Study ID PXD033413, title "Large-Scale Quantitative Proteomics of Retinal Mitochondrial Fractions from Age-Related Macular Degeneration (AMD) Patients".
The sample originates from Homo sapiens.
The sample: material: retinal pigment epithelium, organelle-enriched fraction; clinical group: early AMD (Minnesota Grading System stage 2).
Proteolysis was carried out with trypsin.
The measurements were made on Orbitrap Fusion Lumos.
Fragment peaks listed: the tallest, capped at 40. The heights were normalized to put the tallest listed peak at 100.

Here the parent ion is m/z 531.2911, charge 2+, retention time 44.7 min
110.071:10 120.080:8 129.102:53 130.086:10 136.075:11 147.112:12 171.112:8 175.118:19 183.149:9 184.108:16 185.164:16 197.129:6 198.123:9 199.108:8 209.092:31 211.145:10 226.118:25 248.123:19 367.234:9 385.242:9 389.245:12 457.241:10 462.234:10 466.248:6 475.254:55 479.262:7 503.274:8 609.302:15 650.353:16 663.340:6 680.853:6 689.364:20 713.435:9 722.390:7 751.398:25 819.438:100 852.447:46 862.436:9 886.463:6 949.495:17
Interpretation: NKPLFFAD(-h2o)K
Certainty: 75%
Other candidates: nothing close
Neutral mass: 1060.568 Da
Fragment annotation:
110.071 10 unknown
120.080 8 F immonium
129.102 53 y1-H2O
130.086 10 y1-NH3
136.075 11 unknown
147.112 12 y1
171.112 8 unknown
175.118 19 unknown
183.149 9 unknown
184.108 16 unknown
185.164 16 unknown
197.129 6 unknown
198.123 9 unknown
199.108 8 unknown
209.092 31 unknown
211.145 10 unknown
226.118 25 b2-NH3
248.123 19 unknown
367.234 9 unknown
385.242 9 unknown
389.245 12 unknown
457.241 10 unknown
462.234 10 y4
466.248 6 unknown
475.254 55 unknown
479.262 7 int. LFFA
503.274 8 unknown
609.302 15 y5
650.353 16 unknown
663.340 6 unknown
680.853 6 unknown
689.364 20 unknown
713.435 9 unknown
722.390 7 y6
751.398 25 unknown
819.438 100 y7
852.447 46 unknown
862.436 9 unknown
886.463 6 unknown
949.495 17 unknown